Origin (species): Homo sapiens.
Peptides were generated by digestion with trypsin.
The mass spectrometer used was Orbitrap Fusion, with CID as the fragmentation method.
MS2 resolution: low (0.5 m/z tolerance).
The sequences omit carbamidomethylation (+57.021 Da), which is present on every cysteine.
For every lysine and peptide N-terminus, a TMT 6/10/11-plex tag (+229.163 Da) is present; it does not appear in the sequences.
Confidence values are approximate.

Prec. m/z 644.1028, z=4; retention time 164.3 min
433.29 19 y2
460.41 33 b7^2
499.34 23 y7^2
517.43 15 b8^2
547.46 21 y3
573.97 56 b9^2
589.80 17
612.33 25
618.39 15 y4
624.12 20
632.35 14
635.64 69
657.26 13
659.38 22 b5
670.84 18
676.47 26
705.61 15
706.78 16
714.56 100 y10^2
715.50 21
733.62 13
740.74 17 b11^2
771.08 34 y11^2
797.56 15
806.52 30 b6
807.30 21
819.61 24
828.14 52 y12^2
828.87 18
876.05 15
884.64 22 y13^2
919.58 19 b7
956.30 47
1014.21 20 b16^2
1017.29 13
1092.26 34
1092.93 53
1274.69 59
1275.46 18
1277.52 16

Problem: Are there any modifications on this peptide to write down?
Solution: Yes, as follows: oxidation on M10.

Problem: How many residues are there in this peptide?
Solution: 19 residues in total.

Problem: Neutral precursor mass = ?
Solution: Mass (neutral) 2572.382 Da, computed as (m/z − 1.00728) × 4.

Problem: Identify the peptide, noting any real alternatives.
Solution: TLGSAFLNIM(ox)WPHEIANGK
ID confidence: high, 95%

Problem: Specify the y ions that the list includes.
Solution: y2, y3, y4, y7, y10, y11, y12 and y13.

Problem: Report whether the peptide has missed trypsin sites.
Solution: Missed sites: 0.

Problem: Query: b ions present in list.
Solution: b5, b6, b7, b8, b9, b11 and b16.